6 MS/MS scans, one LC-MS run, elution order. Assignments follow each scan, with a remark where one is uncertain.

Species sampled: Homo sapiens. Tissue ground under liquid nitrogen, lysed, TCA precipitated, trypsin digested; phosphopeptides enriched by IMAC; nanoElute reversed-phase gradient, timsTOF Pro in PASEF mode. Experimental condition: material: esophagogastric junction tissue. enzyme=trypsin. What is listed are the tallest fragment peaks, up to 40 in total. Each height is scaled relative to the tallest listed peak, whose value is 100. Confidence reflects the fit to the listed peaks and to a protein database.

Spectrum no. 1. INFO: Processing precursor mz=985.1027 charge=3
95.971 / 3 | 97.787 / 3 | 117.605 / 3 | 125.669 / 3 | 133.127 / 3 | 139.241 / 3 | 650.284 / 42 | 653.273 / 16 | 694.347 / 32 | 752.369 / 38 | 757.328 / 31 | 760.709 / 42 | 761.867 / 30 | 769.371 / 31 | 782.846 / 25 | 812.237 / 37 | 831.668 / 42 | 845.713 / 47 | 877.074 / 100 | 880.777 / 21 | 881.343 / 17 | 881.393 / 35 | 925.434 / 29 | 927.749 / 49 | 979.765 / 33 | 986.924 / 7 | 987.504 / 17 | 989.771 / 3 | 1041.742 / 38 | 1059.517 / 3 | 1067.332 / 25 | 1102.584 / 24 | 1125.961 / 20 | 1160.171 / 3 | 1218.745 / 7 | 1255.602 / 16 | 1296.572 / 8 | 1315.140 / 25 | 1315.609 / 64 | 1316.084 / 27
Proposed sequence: none found

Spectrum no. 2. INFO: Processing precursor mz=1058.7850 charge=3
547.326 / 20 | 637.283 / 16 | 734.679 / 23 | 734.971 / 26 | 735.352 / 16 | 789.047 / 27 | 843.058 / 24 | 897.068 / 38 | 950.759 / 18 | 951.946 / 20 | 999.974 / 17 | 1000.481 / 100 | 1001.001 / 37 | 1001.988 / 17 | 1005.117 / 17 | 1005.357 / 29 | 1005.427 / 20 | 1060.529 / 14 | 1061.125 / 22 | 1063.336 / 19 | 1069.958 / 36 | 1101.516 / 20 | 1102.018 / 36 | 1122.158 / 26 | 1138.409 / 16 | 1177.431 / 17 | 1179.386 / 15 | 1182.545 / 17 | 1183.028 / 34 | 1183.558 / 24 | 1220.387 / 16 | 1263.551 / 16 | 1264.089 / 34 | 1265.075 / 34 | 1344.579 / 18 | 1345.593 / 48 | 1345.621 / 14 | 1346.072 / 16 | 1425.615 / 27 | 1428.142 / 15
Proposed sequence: no confident match

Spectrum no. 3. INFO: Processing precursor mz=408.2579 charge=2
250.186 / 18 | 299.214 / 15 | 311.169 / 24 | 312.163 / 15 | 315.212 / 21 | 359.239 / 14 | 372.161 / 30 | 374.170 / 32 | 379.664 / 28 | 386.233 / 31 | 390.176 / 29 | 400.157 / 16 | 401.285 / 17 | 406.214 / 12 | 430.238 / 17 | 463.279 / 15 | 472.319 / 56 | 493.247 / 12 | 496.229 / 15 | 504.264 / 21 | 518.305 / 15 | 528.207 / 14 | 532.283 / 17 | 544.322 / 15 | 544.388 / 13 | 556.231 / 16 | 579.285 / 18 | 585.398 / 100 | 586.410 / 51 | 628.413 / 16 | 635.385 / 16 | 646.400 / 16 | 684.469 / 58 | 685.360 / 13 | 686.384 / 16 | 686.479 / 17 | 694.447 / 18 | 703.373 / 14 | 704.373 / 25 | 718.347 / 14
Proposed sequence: MVLIALR
Match confidence: moderate, 80%
Lower-ranked matches: something else (very low, 20%)
Assignments:
359.239 y3+
472.319 y4+
585.398 y5+
684.469 y6+

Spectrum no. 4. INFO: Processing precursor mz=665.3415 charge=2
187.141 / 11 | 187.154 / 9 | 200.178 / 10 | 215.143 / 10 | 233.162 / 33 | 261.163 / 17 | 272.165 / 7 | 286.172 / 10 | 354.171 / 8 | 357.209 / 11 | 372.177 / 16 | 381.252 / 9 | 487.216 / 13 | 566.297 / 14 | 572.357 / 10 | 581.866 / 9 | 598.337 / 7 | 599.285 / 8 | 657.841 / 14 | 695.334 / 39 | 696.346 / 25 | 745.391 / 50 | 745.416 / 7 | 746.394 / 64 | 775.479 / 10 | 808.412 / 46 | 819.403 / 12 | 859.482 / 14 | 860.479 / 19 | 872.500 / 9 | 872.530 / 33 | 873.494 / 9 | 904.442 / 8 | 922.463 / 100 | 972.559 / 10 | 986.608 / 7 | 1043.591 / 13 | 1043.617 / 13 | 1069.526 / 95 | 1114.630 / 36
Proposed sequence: FIFNLEEYVR
Match confidence: high, 95%
Lower-ranked matches: nothing close
Mods: none | Theoretical neutral mass: 1328.6765 Da | Order not shown by the fragments: F1-I2, E7-R10
Assignments:
566.297 y4+
695.334 y5+
808.412 y6+
922.463 y7+
1069.526 y8+
261.163 b2+
904.442 y7-H2O+
746.394 b6-H2O+
233.162 a2+
372.177 internal-LEE

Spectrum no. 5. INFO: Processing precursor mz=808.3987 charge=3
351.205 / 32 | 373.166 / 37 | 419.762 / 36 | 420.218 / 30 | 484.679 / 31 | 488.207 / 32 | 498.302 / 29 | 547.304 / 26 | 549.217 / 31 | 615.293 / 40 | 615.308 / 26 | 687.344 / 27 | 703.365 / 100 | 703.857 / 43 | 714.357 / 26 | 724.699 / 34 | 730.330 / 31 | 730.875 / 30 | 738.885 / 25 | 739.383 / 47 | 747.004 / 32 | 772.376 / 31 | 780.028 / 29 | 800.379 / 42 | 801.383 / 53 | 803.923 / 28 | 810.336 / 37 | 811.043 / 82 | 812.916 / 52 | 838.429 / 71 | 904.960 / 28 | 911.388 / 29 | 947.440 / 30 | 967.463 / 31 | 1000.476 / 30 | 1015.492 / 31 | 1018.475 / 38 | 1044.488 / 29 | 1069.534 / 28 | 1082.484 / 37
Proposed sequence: none found

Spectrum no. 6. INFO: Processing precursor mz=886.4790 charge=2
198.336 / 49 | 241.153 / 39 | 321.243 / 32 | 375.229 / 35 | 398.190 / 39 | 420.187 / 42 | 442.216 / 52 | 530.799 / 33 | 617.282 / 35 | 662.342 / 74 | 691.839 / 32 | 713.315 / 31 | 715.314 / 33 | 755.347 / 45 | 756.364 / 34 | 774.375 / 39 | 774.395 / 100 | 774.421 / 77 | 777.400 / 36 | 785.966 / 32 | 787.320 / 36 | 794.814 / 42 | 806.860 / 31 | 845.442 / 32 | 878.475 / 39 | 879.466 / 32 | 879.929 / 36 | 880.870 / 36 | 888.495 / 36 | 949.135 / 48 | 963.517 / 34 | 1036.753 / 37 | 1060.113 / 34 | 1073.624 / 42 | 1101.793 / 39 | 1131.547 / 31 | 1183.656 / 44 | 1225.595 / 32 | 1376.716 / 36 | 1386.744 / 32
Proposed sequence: unidentified